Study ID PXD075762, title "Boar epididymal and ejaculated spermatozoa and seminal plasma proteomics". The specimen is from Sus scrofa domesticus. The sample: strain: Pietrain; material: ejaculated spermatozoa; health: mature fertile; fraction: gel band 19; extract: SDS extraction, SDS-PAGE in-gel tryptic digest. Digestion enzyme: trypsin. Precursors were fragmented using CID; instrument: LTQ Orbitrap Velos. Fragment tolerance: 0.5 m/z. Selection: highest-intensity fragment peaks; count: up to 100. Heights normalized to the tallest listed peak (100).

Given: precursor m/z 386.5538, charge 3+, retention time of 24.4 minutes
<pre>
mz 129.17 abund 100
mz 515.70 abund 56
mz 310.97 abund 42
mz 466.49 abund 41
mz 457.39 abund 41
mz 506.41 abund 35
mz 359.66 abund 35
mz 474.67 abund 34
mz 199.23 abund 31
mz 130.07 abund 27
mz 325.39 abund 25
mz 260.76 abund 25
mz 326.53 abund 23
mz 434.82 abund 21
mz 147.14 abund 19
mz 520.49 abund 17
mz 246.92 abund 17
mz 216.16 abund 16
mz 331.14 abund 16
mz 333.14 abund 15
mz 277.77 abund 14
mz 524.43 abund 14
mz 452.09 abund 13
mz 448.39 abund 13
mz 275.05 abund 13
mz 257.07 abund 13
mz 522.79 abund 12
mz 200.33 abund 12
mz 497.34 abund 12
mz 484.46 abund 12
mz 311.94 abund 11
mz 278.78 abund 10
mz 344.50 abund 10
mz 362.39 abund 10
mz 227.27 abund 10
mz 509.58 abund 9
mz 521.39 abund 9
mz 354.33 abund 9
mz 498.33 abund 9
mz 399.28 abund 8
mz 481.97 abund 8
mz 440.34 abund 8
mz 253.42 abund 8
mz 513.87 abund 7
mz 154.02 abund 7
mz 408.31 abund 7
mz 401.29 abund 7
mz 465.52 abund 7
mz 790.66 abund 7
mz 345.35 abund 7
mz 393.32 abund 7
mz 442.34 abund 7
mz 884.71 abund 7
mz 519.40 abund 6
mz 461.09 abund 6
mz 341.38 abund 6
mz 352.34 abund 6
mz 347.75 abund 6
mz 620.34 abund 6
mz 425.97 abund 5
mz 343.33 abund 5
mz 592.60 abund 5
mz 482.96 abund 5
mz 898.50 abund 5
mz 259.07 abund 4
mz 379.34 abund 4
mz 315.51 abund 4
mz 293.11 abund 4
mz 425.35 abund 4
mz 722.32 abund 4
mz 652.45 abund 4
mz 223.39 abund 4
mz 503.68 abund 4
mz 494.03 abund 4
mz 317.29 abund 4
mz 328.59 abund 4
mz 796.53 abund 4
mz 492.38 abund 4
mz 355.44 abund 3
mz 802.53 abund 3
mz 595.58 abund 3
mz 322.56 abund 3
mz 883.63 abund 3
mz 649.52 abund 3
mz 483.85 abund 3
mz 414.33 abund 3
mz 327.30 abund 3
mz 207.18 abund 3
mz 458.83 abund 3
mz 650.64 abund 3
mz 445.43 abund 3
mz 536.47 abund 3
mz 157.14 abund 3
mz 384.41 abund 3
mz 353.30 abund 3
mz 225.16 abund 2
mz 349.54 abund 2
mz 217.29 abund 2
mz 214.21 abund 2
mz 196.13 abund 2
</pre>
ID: LIRHEM[Oxidation]SKK
How sure: 99%
PTMs: oxidation on M6; Formula: C49H88N16O14S; Monoisotopic mass: 1156.6387 Da; Bonds covered: 7 of 8; Protein: Mitochondrial pyruvate carrier (MPC1, A0A8D0XVC6); Position in protein: 178-186; Taxon: Sus scrofa; Stretches of unproven order: R3-H4
Assigned peaks: 129.17 (y1-H2O+) | 147.14 (y1+) | 199.23 (a2+) | 227.27 (b2+) | 260.76 (b4++) | 275.05 (y2+) | 325.39 (b5++) | 362.39 (y3+) | 457.39 (y7-H2O++) | 466.49 (y7++) | 497.34 (b8-H2O++) | 506.41 (b8++) | 520.49 (b4+) | 522.79 (y8++) | 649.52 (b5+) | 796.53 (b6+)